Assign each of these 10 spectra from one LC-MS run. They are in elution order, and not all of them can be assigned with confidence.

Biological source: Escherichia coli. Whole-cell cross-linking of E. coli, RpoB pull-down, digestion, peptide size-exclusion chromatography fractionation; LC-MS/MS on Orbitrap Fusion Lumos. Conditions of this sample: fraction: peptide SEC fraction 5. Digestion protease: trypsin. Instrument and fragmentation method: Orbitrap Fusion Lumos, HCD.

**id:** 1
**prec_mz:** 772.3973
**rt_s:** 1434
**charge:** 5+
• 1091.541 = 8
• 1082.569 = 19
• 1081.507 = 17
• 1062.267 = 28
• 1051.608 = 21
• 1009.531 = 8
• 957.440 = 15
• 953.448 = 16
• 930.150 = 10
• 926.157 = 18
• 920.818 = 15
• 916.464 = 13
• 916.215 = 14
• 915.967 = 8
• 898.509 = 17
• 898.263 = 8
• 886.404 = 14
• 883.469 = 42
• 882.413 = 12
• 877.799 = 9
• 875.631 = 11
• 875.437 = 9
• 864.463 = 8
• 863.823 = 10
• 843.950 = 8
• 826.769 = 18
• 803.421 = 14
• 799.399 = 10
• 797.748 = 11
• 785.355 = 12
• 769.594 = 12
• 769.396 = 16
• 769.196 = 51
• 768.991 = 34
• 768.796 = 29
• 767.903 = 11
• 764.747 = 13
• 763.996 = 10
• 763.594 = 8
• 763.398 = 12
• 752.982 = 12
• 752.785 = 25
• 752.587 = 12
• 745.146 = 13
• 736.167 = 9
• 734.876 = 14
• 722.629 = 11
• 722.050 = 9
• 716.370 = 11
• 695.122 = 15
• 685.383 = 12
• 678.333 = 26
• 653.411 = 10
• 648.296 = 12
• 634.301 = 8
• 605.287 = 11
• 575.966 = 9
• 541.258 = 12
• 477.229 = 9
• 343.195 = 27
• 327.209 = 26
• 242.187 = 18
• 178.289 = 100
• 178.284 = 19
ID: VPSHADFQAQQGLADKPLIDKEIGEVLATHDETQR picked at isotope +1
Est. probability: 85%
Other candidates: other (15%)
Share of listed intensity explained: 43% | Measured neutral mass: 3856.950 Da (M+1 peak) | Stretches of unproven order: V1-Q8, A14-D15, P17-D20, G24-L27, D31-R35
Peaks accounted for: 477.23 = b9^2 | 541.26 = b10^2 | 575.97 = y15^3 | 605.29 = b11^2 | 648.30 = y5 | 678.33 = y12^2 | 722.05 = y19^3 | 734.88 = y13^2 | 764.75 = y20^3 | 768.80 = p-NH3^5 | 768.99 = p-NH3^5 M+1 | 769.20 = p-NH3^5 M+2 | 769.40 = p-NH3^5 M+3 | 785.36 = y6 | 799.40 = y14^2 | 826.77 = y22^3 | 864.46 = y23^3 | 882.41 = b8 | 883.47 = y24^3 | 886.40 = y7 | 926.16 = y25^3 | 953.45 = b9 | 957.44 = y8 | 1081.51 = b10 | 1082.57 = y19^2

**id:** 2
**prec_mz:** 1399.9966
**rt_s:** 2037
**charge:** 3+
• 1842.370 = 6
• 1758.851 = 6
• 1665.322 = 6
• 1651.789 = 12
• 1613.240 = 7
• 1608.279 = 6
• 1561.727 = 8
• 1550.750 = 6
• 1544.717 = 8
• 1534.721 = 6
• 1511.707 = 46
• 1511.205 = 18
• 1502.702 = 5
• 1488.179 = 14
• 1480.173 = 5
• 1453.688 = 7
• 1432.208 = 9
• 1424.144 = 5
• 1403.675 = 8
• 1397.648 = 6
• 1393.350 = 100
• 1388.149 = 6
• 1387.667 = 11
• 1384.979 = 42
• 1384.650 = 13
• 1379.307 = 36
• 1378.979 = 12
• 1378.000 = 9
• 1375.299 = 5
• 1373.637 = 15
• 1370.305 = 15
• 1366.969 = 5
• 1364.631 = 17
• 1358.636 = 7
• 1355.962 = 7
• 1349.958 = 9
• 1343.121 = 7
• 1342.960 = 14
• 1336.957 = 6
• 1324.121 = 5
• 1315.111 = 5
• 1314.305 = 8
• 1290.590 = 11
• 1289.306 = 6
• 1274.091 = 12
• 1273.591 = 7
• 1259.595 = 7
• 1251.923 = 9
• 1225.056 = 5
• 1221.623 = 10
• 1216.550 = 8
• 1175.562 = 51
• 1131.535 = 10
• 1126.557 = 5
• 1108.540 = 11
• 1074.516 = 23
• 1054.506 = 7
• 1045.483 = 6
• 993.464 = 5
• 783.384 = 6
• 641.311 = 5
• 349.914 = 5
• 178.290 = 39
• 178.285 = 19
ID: VASGEAGGITQHIGAYHVETENGMITFLDTPGHAAFTSMR and an aluminium ion in place of three protons (+23.958 Da), position not fixed by the fragments
Est. probability: 40%
Other candidates: other (60%)
Measured neutral mass: 4196.968 Da
Peaks accounted for: 641.31 = y5 | 783.38 = y7 | 1074.52 = y10 | 1108.54 = b12 | 1175.56 = y11 | 1221.62 = b13 | 1274.09 = b25^2 | 1290.59 = y12 | 1366.97 = y39^3 | 1403.68 = y13 | 1480.17 = y27-H2O^2 | 1550.75 = y14 | 1651.79 = y15 | 1842.37 = y34^2

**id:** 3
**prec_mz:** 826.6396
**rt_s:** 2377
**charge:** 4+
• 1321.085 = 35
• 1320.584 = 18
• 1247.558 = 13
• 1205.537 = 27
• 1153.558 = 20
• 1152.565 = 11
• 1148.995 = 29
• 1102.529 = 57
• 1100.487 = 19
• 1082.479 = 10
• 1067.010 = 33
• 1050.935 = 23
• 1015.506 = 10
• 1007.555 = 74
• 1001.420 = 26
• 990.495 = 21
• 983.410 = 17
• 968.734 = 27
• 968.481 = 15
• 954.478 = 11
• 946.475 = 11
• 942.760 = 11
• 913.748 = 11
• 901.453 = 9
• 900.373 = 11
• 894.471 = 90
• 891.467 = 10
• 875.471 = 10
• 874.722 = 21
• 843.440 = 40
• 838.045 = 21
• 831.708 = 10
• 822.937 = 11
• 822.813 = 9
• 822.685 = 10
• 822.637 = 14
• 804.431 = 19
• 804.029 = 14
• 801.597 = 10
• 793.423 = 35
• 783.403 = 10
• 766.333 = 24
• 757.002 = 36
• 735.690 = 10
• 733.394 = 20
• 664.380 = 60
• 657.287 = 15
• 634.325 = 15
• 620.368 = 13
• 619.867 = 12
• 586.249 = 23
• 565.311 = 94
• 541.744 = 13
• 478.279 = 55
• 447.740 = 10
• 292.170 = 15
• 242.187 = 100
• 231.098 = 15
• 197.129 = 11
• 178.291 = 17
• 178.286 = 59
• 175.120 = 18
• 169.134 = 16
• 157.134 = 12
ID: GDGEQVAGGETVANW[+31.9898]DPHTM[+15.9949]PVITEVSGFVR
Est. probability: 85%
Other candidates: other (15%)
Share of listed intensity explained: 57% | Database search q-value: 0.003 | Measured neutral mass: 3302.529 Da | Stretches of unproven order: G1-V6, G8-E10, N14-D16, P17-M20, P21-V22, G28-V30
Peaks accounted for: 169.13 = internal-PV-CO | 175.12 = y1 | 197.13 = internal-PV | 231.10 = internal-ET | 447.74 = y8^2 | 478.28 = y4 | 565.31 = y5 | 586.25 = b6 | 657.29 = b7 | 664.38 = y6 | 793.42 = y7 | 843.44 = y15^2 | 894.47 = y8 | 900.37 = b10 | 983.41 = b11-H2O | 1001.42 = b11 | 1007.56 = y9 | 1050.94 = b20^2 | 1067.01 = y18^2 | 1082.48 = b12-H2O | 1100.49 = b12 | 1102.53 = y19^2 | 1149.00 = b22^2 | 1205.54 = b23^2 | 1247.56 = b24-NH3^2 | 1320.58 = b25^2 | 1321.09 = b25^2 M+1

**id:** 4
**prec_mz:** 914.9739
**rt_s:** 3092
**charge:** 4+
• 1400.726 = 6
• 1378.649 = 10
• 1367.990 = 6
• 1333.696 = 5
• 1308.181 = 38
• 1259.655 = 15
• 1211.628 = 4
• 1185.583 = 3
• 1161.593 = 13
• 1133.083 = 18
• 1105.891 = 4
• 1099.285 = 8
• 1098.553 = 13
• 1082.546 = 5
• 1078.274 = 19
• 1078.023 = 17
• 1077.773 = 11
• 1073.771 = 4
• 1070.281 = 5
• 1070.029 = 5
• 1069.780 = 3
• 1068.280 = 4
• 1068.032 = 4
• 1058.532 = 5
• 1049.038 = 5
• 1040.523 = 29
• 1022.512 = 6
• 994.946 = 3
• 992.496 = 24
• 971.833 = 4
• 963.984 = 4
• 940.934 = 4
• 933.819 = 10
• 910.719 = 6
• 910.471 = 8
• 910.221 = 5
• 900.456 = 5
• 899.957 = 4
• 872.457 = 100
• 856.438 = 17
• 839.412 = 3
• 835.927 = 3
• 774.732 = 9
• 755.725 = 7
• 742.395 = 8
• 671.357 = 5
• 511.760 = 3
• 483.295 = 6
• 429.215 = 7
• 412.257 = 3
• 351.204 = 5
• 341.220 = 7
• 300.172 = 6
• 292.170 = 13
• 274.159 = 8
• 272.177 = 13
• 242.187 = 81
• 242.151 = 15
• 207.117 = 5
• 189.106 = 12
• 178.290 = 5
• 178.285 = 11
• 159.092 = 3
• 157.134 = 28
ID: LQVAAGMANPSPPVGPALGQQGVNIM[+15.9949]E[+14.0157]FC[+57.0215]K[+14.0157]AFNAK
Est. probability: 25%
Other candidates: other (75%)
Measured neutral mass: 3655.866 Da
Peaks accounted for: 242.15 = b2 | 341.22 = b3 | 412.26 = b4 | 483.30 = b5 | 671.36 = b7 | 742.40 = b8 | 839.41 = b9-NH3 | 856.44 = b9 | 910.47 = p-H2O^4 | 910.72 = p-NH3^4 | 1022.51 = b11-H2O | 1040.52 = b11 | 1082.55 = y31^3 | 1333.70 = b14

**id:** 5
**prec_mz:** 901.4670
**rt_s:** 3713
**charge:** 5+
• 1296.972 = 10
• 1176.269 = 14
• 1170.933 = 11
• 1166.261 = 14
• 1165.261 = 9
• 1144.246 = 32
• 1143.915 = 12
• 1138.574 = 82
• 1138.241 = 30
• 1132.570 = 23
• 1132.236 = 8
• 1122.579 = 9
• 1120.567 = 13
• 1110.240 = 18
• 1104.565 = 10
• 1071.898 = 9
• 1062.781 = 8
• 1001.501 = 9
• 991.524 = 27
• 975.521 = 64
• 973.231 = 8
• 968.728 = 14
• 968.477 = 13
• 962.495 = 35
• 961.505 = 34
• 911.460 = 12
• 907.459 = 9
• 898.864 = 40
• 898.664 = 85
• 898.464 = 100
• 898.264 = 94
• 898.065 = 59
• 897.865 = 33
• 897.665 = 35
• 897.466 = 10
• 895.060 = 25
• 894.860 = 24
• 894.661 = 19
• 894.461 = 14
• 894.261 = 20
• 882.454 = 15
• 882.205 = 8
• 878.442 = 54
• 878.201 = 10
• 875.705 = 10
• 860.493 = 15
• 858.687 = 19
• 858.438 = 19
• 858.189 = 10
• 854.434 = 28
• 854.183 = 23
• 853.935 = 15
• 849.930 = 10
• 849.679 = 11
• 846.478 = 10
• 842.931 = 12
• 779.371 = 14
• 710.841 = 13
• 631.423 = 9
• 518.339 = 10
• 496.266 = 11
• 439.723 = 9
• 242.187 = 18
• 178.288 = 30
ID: no confident match
Measured neutral mass: 4502.299 Da

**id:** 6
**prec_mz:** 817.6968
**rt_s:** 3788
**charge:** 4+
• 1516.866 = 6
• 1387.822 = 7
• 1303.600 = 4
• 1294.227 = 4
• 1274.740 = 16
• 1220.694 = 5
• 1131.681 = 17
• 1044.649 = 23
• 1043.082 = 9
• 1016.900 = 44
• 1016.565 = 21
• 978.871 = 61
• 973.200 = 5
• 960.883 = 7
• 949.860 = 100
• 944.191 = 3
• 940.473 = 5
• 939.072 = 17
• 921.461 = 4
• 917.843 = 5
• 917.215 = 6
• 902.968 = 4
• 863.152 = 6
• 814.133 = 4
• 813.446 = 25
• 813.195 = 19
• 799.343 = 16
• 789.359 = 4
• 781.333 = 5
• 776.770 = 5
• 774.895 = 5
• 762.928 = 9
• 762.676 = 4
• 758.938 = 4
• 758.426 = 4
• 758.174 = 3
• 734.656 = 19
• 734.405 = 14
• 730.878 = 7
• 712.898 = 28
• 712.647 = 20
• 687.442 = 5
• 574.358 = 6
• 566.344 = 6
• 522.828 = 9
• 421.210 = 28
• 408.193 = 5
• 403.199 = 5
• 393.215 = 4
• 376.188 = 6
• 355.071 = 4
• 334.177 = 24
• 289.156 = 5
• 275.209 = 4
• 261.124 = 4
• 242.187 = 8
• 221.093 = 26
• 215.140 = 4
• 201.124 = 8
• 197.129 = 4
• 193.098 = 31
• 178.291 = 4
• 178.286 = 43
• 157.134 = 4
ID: GYLSPYFINKPE[+14.0157]TGAVELE[+14.0157]SPFILLADKK
Est. probability: 80%
Other candidates: other (20%)
Measured neutral mass: 3266.758 Da
Peaks accounted for: 193.10 = a2 | 201.12 = internal-LS | 221.09 = b2 | 261.12 = internal-PY | 275.21 = y2 | 334.18 = b3 | 393.22 = a4 | 403.20 = b4-H2O | 408.19 = internal-PYF | 421.21 = b4 | 522.83 = y9^2 | 566.34 = y10^2 | 574.36 = y5 | 687.44 = y6 | 734.41 = y26^4 | 734.66 = y26^4 M+1 | 758.94 = y13^2 | 762.68 = y27^4 | 762.93 = y27^4 M+1 | 813.20 = p-H2O^4 | 813.45 = p-NH3^4 | 814.13 = y22^3 | 863.15 = y23^3 | 949.86 = y25^3 | 978.87 = y26^3 | 1016.57 = y27^3 | 1016.90 = y27^3 M+1 | 1043.08 = y19^2 | 1044.65 = y9 | 1131.68 = y10 | 1220.69 = y22^2 | 1274.74 = y11 | 1294.23 = y23^2 | 1387.82 = y12 | 1516.87 = y13

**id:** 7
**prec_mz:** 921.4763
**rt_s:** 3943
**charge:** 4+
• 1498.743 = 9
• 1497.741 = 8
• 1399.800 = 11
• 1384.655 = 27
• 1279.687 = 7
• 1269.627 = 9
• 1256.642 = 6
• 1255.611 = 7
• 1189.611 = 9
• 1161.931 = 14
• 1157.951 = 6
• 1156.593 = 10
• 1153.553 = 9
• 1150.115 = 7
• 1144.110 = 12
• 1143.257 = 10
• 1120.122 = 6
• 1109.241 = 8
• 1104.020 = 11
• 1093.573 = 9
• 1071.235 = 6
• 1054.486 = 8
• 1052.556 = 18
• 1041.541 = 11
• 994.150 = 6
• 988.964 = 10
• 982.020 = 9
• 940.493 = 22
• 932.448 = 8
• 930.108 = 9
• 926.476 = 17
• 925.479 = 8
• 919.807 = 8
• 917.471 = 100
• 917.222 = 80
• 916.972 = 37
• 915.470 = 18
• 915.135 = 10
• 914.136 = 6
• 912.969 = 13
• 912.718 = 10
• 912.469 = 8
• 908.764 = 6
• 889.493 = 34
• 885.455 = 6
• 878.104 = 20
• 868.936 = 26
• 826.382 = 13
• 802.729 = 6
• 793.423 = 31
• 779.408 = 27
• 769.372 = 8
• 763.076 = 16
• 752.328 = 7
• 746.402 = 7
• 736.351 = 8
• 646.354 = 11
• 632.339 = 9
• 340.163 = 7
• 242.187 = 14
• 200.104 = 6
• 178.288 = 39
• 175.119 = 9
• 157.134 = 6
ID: unidentified
Measured neutral mass: 3681.876 Da

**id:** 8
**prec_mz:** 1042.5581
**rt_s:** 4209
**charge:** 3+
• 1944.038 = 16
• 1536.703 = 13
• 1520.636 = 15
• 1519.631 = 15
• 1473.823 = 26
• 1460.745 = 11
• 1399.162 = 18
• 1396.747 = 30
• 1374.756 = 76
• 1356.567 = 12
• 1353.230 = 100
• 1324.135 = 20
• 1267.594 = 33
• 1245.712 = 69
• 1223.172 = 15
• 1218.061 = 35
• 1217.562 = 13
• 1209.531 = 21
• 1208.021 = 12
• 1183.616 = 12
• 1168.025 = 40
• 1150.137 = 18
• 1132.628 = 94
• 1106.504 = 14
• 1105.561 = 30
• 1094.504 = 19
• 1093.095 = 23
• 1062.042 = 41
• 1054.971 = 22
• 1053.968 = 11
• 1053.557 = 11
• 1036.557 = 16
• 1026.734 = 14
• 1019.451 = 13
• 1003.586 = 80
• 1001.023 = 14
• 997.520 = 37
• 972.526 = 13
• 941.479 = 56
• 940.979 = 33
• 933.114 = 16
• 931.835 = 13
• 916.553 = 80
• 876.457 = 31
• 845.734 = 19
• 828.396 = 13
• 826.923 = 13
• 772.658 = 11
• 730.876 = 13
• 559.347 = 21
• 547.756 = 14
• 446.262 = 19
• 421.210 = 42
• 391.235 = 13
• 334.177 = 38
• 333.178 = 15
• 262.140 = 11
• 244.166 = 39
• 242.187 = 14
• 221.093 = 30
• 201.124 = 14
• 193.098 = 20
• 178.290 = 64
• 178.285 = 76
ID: GYLSPYFINKPE[+14.0157]TGAVELESPFILLADK
Est. probability: 80%
Other candidates: other (20%)
Measured neutral mass: 3124.652 Da
Peaks accounted for: 193.10 = a2 | 201.12 = internal-LS | 221.09 = b2 | 262.14 = y2 | 333.18 = y3 | 334.18 = b3 | 421.21 = b4 | 446.26 = y4 | 559.35 = y5 | 826.92 = b15^2 | 828.40 = b7 | 876.46 = b16^2 | 916.55 = y8 | 940.98 = b17^2 | 941.48 = b8 | 997.52 = b18^2 | 1003.59 = y9 | 1036.56 = p-H2O^3 | 1062.04 = b19^2 | 1093.10 = y20^2 | 1105.56 = b20^2 | 1132.63 = y10 | 1183.62 = b10 | 1223.17 = y22^2 | 1245.71 = y11 | 1353.23 = y24^2 | 1374.76 = y12 | 1396.75 = y25^2 | 1473.82 = y13

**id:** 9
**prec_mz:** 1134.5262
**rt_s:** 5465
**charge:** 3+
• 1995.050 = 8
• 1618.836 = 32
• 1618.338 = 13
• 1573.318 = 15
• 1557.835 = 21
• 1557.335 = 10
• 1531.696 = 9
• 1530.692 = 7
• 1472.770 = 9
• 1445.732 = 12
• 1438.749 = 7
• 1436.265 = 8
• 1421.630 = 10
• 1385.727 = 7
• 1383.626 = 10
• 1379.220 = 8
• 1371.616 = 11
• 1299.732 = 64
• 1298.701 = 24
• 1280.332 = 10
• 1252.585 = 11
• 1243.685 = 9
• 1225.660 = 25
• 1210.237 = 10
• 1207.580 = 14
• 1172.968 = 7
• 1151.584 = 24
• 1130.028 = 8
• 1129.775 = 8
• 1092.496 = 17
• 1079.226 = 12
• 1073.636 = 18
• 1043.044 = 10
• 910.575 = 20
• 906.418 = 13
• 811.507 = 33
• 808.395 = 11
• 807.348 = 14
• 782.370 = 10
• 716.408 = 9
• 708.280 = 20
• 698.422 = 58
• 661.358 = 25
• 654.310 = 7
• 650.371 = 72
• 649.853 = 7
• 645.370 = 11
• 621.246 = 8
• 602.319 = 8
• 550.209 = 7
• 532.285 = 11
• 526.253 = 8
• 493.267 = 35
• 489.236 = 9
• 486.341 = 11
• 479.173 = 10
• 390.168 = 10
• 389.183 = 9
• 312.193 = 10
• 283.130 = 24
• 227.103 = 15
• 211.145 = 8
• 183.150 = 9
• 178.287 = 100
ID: ADPLEQGAGDQGLMFGYATNETDVLM[+15.9949]PAPITY
Est. probability: 90%
Share of listed intensity explained: 15% | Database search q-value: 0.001 | Measured neutral mass: 3400.557 Da | Stretches of unproven order: A1-E5, G7-A8, G9-L13, G16-L25, P27-A28, P29-I30, T31-Y32
Peaks accounted for: 283.13 = y2 | 493.27 = y4 | 526.25 = b5 | 654.31 = b6 | 661.36 = y6 | 782.37 = b8 | 808.40 = y7 | 1252.59 = b13 | 1383.63 = b14 | 1530.69 = b15 | 1531.70 = b15 M+1

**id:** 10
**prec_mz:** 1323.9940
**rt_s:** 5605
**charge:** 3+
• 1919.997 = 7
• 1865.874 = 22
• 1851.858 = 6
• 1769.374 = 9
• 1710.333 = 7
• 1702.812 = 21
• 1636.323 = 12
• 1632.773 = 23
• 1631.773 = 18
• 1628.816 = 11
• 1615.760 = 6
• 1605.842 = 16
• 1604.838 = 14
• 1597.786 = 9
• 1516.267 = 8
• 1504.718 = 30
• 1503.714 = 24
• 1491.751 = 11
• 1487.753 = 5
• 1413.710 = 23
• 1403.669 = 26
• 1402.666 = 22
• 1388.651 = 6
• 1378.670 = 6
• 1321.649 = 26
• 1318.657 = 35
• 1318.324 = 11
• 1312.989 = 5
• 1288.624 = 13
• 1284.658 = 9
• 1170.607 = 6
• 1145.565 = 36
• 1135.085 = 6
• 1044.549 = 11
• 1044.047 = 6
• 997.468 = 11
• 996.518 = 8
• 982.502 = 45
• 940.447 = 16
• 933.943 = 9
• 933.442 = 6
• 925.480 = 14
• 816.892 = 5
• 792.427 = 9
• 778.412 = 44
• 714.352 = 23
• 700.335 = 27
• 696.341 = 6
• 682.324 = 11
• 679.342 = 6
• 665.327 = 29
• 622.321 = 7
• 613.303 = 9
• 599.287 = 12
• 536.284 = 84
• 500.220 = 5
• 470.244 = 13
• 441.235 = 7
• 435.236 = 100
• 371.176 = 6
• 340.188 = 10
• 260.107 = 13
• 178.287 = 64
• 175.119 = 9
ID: unidentified
Measured neutral mass: 3968.960 Da